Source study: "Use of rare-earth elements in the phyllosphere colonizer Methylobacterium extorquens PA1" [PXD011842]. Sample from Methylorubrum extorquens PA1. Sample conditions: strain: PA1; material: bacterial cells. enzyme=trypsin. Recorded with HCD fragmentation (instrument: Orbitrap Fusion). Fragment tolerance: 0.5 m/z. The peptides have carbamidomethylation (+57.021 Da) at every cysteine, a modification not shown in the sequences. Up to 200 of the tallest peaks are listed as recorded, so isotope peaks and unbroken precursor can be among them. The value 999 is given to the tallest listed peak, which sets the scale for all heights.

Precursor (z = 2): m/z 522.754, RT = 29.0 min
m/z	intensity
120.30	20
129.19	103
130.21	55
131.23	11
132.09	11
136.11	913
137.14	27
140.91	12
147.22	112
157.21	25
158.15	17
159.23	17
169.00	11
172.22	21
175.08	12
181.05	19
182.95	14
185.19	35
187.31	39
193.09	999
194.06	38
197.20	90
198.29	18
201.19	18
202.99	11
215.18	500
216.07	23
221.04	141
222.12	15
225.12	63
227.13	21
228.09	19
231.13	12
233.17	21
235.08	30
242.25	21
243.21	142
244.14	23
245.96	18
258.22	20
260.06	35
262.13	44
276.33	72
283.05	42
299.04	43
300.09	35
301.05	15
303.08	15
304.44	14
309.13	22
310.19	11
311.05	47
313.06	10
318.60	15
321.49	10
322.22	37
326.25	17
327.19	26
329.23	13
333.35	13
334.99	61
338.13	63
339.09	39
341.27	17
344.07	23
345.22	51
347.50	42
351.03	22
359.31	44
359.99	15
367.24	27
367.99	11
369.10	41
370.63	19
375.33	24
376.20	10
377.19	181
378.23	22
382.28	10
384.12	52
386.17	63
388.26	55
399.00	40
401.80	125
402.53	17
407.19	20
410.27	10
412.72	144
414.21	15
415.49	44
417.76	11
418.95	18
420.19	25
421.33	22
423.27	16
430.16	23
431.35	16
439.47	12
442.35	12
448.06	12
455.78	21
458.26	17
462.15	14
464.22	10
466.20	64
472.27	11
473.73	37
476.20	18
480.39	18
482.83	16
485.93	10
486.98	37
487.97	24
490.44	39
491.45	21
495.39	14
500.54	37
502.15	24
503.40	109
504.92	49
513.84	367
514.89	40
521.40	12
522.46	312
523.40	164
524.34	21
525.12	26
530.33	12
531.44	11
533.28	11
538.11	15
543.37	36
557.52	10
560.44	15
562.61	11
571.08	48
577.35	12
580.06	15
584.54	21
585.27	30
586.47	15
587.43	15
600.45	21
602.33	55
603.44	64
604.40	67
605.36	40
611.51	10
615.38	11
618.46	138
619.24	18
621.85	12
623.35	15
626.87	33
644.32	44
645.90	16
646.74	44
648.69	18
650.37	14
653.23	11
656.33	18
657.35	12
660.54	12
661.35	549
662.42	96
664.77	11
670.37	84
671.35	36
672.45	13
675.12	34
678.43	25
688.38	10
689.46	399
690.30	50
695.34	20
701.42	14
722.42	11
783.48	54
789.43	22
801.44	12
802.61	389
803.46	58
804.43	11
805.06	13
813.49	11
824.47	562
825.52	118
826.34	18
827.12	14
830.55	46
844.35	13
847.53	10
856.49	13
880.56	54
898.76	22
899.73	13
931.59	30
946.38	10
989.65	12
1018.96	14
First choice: GYYGNITEK - confident
Formula: C47H69N11O16
Explained intensity: 41%
Bonds covered: 6 of 8
Protein: Small ribosomal subunit protein uS4 (rpsD, A9W966)
Location: 60-68
Stretches of unproven order: G1-Y2, N5-I6
Fragment annotation: 129.19 -> y(1)-H2O | 136.11 -> imm Y | 147.22 -> y(1) | 193.09 -> a(2) | 221.04 -> b(2) | 258.22 -> y(2)-H2O | 276.33 -> y(2) | 377.19 -> y(3) | 378.23 -> y(3) M+1 | 384.12 -> b(3) | 412.72 -> y(7)²⁺ | 513.84 -> parent-H2O²⁺ | 604.40 -> y(5) | 661.35 -> y(6) | 662.42 -> y(6) M+1 | 824.47 -> y(7) | 825.52 -> y(7) M+1